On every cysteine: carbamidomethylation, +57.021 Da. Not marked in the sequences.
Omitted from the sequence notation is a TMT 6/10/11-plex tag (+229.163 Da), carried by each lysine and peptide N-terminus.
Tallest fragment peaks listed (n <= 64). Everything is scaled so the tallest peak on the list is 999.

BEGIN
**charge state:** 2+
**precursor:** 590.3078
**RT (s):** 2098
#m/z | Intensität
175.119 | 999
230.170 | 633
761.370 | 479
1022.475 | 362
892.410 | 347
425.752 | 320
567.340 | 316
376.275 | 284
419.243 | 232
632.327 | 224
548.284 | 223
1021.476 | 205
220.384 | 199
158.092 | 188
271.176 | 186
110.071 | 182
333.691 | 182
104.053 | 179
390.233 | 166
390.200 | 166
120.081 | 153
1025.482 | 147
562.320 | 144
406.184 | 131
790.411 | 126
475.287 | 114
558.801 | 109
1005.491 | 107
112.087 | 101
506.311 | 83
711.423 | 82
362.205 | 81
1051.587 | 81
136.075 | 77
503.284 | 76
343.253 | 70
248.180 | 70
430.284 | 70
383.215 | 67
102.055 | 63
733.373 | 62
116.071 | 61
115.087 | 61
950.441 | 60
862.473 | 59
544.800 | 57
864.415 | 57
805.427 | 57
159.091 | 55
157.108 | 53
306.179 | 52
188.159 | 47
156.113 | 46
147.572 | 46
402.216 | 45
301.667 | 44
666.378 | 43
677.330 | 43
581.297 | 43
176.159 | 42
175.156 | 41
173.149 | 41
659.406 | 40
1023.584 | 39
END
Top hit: CLEEMLR
Certainty: 0.99
Mods: only the fixed ones
Chemical formula: C46[13C]4H87N12[15N]O15S2
Bonds covered: 6 of 6
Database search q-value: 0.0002
Neutral mass: 1178.601 Da
Residues whose order the peaks leave open: none
Assignments:
175.119: y1
419.243: y3
548.284: y4
677.330: y5
790.411: y6
390.200: b1
503.284: b2
632.327: b3
761.370: b4
892.410: b5
1005.491: b6
157.108: y1-H2O
158.092: y1-NH3
271.176: y2-NH3
402.216: y3-NH3
362.205: a1
475.287: a2
733.373: a4
864.415: a5
581.297: precursor-H2O²⁺
102.055: imm. E
104.053: imm. M
112.087: imm. R-NH3
230.170: cleaved tag

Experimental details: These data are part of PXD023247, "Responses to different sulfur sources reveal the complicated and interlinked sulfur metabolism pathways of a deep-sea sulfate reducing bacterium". Sample source (organism): Oceanidesulfovibrio marinus. Experimental condition: run type: fraction series; strain: CS1; material: cells. The digest was prepared with trypsin. Data were collected with HCD fragmentation on Q Exactive Plus.